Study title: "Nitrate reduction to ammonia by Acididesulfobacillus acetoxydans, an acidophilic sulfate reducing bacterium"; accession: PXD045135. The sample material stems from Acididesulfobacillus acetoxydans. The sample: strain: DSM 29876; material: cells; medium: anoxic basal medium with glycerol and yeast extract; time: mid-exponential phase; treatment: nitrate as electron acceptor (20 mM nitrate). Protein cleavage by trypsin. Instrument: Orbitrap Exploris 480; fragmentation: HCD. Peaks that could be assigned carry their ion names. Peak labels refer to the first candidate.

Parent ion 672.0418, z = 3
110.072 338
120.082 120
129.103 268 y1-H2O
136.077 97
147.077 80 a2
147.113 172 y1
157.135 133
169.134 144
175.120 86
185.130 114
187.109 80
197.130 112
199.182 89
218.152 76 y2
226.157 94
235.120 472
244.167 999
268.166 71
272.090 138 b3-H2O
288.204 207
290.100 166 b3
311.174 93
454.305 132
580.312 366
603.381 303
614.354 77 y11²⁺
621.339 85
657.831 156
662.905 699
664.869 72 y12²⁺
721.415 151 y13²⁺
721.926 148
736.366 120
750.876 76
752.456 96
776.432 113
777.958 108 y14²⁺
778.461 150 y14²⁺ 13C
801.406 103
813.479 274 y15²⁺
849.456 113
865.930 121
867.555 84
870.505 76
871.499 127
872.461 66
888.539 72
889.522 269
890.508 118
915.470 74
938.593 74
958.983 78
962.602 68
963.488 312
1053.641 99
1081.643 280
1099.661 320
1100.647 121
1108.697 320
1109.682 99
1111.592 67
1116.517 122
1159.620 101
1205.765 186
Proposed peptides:
- SSDVALITPLRDGMNLIAK (prob. 0.90)
Modified residues: none
Formula: C87H152N24O28S
Precursor error: +5.3 ppm
Cleavages seen: 8 of 18
Species: Acididesulfobacillus acetoxydans
Order not shown by the fragments: S1-D3, P9-I17